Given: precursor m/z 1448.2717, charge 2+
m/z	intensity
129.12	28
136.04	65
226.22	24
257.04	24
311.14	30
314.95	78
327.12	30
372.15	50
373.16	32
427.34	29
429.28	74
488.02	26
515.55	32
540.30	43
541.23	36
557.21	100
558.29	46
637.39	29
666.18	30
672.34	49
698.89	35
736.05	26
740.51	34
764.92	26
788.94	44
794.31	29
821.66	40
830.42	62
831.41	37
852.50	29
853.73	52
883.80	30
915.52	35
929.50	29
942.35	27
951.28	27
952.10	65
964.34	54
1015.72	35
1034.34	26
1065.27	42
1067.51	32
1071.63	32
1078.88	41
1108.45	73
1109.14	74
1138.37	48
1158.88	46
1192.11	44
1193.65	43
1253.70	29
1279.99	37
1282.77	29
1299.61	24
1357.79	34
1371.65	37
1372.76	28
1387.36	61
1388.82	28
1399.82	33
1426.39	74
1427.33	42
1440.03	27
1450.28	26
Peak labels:
y1-H2O+: 129.12
imm. Y: 136.04
y3+: 314.95
b4+: 327.12
y4+: 372.15
y5+: 429.28
y6+: 557.21
y6+ iso1: 558.29
b7-H2O+: 637.39
y7+: 672.34
y9+: 830.42
y9+ iso1: 831.41
b9+: 915.52
y10+: 929.50
b10+: 1071.63
y14+: 1371.65
y14+ iso1: 1372.76
Top candidate: AALALQSYPRPSTPAPVVFVSADQGGPAK, probability 90%
Mods: none | Formula: C131H207N35O39 | Calculated monoisotopic mass: 2894.5290 Da | Explained intensity: 31% | Bond coverage: 11 of 28 | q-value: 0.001 | Protein: F-box only protein 46 (Fbxo46, Q8BG80) | Species: Mus musculus | Neutral mass: 2894.529 Da

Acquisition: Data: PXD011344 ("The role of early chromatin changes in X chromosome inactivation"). The biological source of the sample is Mus musculus. Enzyme: trypsin. Mass spectrometer Orbitrap Fusion, fragmentation HCD. Fragment tolerance: 0.5 m/z.